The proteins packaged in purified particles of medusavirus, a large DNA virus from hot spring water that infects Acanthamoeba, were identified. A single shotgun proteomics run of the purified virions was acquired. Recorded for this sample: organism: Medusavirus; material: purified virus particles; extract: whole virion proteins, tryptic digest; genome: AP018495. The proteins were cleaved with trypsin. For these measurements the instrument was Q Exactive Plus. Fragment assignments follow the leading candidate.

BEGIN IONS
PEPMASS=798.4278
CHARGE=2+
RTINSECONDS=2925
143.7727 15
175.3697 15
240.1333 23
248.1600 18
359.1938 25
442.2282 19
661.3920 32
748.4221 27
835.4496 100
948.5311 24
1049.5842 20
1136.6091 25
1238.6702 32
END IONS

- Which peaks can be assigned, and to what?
  y2 +TK 248.16, y7 661.39, y8 +S 748.42, y9 +S 835.45, y10 +L 948.53, y11 +T 1049.58, y12 +S 1136.61, b4 359.19, b3-18 240.13, b5-18 442.23

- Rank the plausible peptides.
  GSLTTSTLSSGTAALTK
Confidence: 99%
Other candidates: none in contention

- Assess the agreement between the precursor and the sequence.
  Since the calculated m/z is 798.4280, the error works out to -0.2 ppm.

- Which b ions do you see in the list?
  b4.